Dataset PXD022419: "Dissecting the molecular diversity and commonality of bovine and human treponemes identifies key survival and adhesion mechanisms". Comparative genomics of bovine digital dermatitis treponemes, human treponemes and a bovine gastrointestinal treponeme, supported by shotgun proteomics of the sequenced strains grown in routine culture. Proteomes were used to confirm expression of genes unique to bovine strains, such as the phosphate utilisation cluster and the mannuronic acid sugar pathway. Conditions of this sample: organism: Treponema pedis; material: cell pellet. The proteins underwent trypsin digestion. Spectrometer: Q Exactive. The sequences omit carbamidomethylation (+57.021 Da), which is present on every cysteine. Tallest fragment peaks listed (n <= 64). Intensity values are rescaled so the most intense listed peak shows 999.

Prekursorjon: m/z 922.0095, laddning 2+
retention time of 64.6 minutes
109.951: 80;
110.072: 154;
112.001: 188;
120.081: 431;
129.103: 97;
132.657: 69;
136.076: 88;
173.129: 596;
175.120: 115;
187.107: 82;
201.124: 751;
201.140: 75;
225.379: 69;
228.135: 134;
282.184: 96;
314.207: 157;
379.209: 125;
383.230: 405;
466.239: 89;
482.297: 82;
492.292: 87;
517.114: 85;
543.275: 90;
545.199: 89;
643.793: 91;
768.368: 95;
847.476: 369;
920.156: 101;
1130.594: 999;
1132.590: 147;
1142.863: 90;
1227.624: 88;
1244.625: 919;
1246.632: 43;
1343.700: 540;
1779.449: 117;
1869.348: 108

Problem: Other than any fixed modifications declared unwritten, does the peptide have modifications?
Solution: Nope.

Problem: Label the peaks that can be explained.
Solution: y1 (175.120) | y3 (379.209) | y4 (492.292) | y7 (847.476) | y10 (1130.594) | y11 (1244.625) | y12 (1343.700) | b2 (201.124) | b3 (314.207) | y11-NH3 (1227.624) | b4-H2O (383.230) | b5-H2O (482.297) | a2 (173.129) | SV internal (187.107) | QV internal (228.135) | immonium F (120.081)

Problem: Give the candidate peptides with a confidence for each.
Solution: SLLSVVNPADQQVLFGR - 99%

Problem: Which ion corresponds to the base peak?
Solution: Peak at m/z 1130.594, assigned y10: the last 10 residues (PADQQVLFGR), charge 1+.

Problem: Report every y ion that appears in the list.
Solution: y1, y3, y4, y7, y10, y11 and y12.

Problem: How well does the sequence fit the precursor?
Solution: That is an error of +2.4 ppm, since the calculated m/z is 922.0072.